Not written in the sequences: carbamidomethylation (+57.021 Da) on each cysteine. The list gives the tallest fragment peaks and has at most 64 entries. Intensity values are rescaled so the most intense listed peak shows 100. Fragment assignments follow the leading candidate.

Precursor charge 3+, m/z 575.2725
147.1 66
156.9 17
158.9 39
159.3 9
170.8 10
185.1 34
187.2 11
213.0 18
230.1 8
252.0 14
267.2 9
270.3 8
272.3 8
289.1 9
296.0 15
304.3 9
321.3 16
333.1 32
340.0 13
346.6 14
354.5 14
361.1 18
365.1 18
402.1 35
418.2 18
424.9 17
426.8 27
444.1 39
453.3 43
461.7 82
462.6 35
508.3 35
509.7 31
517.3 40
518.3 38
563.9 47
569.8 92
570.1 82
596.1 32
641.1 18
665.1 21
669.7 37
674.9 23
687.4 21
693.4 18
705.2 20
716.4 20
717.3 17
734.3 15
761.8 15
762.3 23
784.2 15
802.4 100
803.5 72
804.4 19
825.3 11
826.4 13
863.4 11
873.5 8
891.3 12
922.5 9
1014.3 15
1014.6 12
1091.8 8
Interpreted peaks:
- 147.1: y1 +K
- 333.1: y2 +W
- 517.3: y4 +PS
- 705.2: y6 +ST
- 802.4: y7 +P
- 402.1: y7++
- 424.9: y11+++
- 693.4: y12++ +N
- 762.3: y13++ +H
- 453.3: b4
- 922.5: b8
- 461.7: b8++
- 185.1: b2-NH3
- 687.4: b13-H2O++ or y6-H2O
- 158.9: W immonium
Candidate sequences:
- SNHNEKPDPSTPSWK, 0.99
PTMs: none
Chemical formula: C74H110N22O26
Mass error: -0.3 ppm
Bond coverage: 8 of 14
Cleavage: one end was not made by the enzyme

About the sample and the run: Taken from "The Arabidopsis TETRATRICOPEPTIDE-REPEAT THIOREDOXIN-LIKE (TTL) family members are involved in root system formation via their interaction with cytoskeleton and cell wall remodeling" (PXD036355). Sample origin: Arabidopsis thaliana. The study examines how TTL3 and related TTL family members in Arabidopsis control lateral root formation, brassinosteroid response and cell wall properties. For proteomics, TTL3-GFP complexes were immunoprecipitated from seedlings and compared with free GFP controls to identify interacting proteins. Conditions of this sample: material: seedlings (2-week-old); extract: anti-GFP immunoprecipitate. Digestion: trypsin. Run on Orbitrap Fusion. Fragment m/z values are accurate only to about 0.5.